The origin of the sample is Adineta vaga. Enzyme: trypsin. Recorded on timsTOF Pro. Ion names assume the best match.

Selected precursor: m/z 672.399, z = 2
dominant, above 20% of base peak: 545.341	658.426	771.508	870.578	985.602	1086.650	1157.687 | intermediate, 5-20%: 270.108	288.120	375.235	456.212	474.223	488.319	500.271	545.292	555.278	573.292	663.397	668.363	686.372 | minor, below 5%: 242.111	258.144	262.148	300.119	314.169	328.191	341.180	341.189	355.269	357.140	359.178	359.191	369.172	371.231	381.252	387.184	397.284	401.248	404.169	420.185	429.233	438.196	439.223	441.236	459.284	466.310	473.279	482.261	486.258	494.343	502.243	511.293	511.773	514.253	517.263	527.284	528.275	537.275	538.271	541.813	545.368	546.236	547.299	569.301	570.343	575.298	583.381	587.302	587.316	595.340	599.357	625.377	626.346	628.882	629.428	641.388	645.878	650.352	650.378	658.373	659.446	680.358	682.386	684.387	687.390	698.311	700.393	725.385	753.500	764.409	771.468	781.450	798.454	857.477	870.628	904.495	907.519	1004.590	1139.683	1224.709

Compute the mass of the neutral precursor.
Neutral mass = 2 × (m/z − 1.00728) = 1342.783 Da.

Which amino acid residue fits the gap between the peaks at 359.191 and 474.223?
A difference of 115.032 is observed; it matches aspartate (D), residue mass 115.027.

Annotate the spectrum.
y2+ +SR 262.148; y3+ +L 375.235; y4+ +L 488.319; y5+ +G 545.341; y6+ +I 658.426; y7+ +L 771.508; y8+ +V 870.578; y9+ +D 985.602; y10+ +T 1086.650; y11+ +A 1157.687; y12++ +V 628.882; b3+ +SVA 258.144; b4+ +T 359.191; b5+ +D 474.223; b6+ +V 573.292; b7+ +L 686.372; y7-H2O+ 753.500; y11-H2O+ 1139.683; y11-H2O++ 570.343; b4-H2O+ 341.180; b5-H2O+ 456.212; b6-H2O+ 555.278; b7-H2O+ 668.363; b8-H2O+ 781.450; a6+ 545.292; a7+ 658.373; prec-H2O++ 663.397; int ATD-H2O 270.108; int ATD 288.120; int GLLS 371.231; int VATD 387.184; int LIGL 397.284; int TDVL 429.233

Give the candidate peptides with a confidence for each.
{"SVATDVLIGLLSR": 0.99}

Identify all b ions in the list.
b3, b4, b5, b6 and b7.

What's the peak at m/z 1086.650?
m/z 1086.650: y10+, the last 10 residues (TDVLIGLLSR), charge 1+.

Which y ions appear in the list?
y2, y3, y4, y5, y6, y7, y8, y9, y10, y11 and y12.